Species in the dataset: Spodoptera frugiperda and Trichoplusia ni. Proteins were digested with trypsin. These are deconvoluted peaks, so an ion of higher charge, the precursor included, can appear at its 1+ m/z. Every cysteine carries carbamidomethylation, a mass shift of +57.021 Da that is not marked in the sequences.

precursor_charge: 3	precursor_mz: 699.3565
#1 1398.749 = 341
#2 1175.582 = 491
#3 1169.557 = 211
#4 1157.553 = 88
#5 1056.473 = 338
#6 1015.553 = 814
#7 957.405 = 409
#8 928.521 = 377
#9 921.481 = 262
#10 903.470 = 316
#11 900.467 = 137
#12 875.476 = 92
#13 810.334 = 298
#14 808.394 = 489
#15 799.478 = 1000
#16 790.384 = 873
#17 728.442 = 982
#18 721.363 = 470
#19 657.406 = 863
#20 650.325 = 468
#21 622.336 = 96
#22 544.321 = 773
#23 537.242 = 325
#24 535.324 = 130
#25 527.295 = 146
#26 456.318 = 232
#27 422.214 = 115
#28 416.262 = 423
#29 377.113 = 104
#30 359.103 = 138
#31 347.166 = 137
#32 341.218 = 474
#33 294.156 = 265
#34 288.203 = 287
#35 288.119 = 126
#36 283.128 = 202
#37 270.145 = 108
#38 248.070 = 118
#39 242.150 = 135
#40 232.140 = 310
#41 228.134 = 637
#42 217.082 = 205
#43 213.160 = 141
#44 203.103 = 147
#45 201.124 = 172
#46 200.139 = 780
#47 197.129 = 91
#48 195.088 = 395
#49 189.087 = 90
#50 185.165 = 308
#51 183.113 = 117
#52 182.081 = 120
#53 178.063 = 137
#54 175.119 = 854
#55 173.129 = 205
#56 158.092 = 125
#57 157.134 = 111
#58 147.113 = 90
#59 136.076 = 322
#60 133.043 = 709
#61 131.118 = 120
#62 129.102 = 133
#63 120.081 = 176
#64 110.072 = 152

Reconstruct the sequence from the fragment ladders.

Precursor (3+) at m/z 699.3565: neutral mass 2095.048 Da.

y series (read from the C-terminus; start 19.018, water plus a proton):
y1 175.119: +156.101 = R
y2 288.203: +113.084 = L/I
y3 416.262: +128.059 = Q
y4 544.321: +128.059 = Q
y5 657.406: +113.085 = L/I
y6 728.442: +71.036 = A
y7 799.478: +71.036 = A
y8 928.521: +129.043 = E
y9 1015.553: +87.032 = S
y10 1175.582: +160.029 = C(+57.02)
Taking the last y ion from MH+ leaves 920.47 = an open gap

b series | from N-terminus | start H+ (1.007):
b2 195.088: +194.081 = tentatively G + H, order unknown
b3 294.156: +99.068 = V
b ion 422.214: +128.058 = tentatively Q, or A + G, order unknown
b ion 537.242: +115.028 = D
b ion 650.325: +113.083 = L/I
b ion 721.363: +71.038 = A
b ion 808.394: +87.031 = S
b ion 921.481: +113.087 = L/I

Sequence with mass gaps: {194.081}V{128.058}DLASLCSEAALQQLR. Any L could be I.

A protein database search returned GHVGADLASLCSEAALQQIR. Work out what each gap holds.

194.081 Da is GH, whose residues add up to 194.080.
128.058 Da is GA, whose residues add up to 128.059.
Total: 2095.048 Da calculated, 2095.048 Da from the precursor.

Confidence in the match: 0.99
What each peak is: 799.478 = y7; 728.442 = y6; 790.384 = b9-H2O; 657.406 = y5; 175.119 = y1; 1015.553 = y9; 544.321 = y4; 133.043 = immonium C(cam); 228.134 = internal VGA; 1175.582 = y10; 808.394 = b9; 721.363 = b8; 650.325 = b7; 416.262 = y3; 195.088 = b2; 928.521 = y8; 537.242 = b6; 903.470 = b10-H2O; 288.203 = y2; 294.156 = b3; 921.481 = b10; 217.082 = internal SE; 173.129 = internal SL-CO; 201.124 = internal SL; 110.072 = immonium H; 527.295 = y4-NH3; 359.103 = internal CSE-H2O; 242.150 = internal LQ; 288.119 = internal SEA; 158.092 = y1-NH3; 248.070 = internal CS; 183.113 = internal SL-H2O; 422.214 = b5; 377.113 = internal CSE; 622.336 = a7; 189.087 = internal SE-CO